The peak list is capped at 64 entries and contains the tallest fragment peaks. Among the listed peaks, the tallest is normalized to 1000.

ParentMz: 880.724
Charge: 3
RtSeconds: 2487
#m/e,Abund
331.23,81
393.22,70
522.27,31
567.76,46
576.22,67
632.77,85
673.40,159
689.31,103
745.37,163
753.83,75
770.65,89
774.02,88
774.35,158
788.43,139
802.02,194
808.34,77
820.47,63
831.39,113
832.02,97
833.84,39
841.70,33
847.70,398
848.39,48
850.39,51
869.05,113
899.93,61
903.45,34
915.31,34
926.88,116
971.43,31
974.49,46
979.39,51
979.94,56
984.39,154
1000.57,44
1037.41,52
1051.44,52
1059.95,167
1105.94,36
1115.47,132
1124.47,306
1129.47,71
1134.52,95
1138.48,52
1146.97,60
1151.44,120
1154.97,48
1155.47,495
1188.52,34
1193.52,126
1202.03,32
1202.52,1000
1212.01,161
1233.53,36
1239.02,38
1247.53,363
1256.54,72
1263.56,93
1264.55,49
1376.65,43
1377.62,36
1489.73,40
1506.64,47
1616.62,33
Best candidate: VHK(+27.99)EC(+57.02)C(+57.02)HGDLLEC(+57.02)ADDRADLAK (prob. 0.90)
PTMs: formylation on K3, carbamidomethylation on C5, carbamidomethylation on C6 and carbamidomethylation on C13
Elemental formula: C106H170N34O39S3
Calculated mass: 2639.1527 Da
From protein: Albumin (ALB, P02769)
Protein's organism: Bos taurus
Observed mass: 2639.150 Da
What each peak is:
331.23	y3
673.40	y6
788.43	y7
903.45	y8
974.49	y9
1134.52	y10
567.76	y10++
1263.56	y11
1376.65	y12
1489.73	y13
745.37	y13++
831.39	y15++
899.93	y16++
979.94	y17++
1059.95	y18++
1124.47	y19++
1202.52	y20++
802.02	y20+++
847.70	y21+++
393.22	b3
522.27	b4
979.39	b7
1151.44	b9
576.22	b9++
632.77	b10++
1377.62	b11
689.31	b11++
1506.64	b12
753.83	b12++
833.84	b13++
926.88	b15++
984.39	b16++
1155.47	b19++
1212.01	b20++
1247.53	b21++
971.43	y17-NH3++
1051.44	y18-NH3++
1115.47	y19-H2O++
1193.52	y20-H2O++
1146.97	b19-NH3++
1239.02	b21-NH3++

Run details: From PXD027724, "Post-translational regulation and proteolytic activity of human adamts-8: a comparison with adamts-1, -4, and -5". The biological source of the sample is Homo sapiens. The sample: material: recombinant osteopontin in vitro digest; treatment: ADAMTS8 digestion. Protease for the digest: trypsin. Run on Orbitrap Fusion Lumos, fragmented with CID.